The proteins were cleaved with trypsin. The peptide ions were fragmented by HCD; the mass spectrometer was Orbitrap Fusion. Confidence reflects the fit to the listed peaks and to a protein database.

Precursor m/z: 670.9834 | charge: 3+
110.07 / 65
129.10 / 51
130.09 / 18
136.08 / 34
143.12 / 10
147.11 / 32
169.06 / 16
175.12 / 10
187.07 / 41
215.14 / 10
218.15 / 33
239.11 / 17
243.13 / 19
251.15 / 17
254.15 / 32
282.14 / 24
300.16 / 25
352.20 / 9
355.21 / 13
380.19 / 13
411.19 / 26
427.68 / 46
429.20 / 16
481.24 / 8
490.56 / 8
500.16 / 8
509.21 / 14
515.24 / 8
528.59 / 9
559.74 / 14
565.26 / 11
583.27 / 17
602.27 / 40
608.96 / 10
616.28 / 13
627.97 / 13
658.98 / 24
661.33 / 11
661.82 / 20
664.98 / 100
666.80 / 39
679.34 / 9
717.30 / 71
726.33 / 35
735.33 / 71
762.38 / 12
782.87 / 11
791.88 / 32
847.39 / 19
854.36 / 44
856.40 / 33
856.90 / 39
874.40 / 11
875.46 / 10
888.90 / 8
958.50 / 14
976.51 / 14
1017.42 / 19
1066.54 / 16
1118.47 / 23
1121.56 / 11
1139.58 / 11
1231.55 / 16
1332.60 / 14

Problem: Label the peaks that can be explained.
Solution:
147.11	y1+
218.15	y2+
355.21	y3+
515.24	y4+
602.27	y5+
717.30	y6+
854.36	y7+
427.68	y7++
1017.42	y8+
509.21	y8++
1118.47	y9+
559.74	y9++
1231.55	y10+
616.28	y10++
1332.60	y11+
666.80	y11++
735.33	y12++
791.88	y13++
856.40	y14++
608.96	y15+++
627.97	y16+++
187.07	b2+
300.16	b3+
429.20	b4+
679.34	b6+
129.10	y1-H2O+
130.09	y1-NH3+
726.33	y12-H2O++
782.87	y13-H2O++
847.39	y14-H2O++
169.06	b2-H2O+
282.14	b3-H2O+
411.19	b4-H2O+
661.33	b6-H2O+
762.38	b7-H2O+
875.46	b8-H2O+
976.51	b9-H2O+
1139.58	b10-H2O+
664.98	precursor-H2O+++
215.14	int. TL
239.11	int. HT
243.13	int. IE
251.15	int. LH
352.20	int. LHT
380.19	int. ELH
481.24	int. ELHT
500.16	int. HDSC[Carbamidomethyl]
110.07	H immonium
136.08	Y immonium
856.90	y14++ isotope

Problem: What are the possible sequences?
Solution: EGIELHTLTYHDSC[Carbamidomethyl]HAK, probability 99%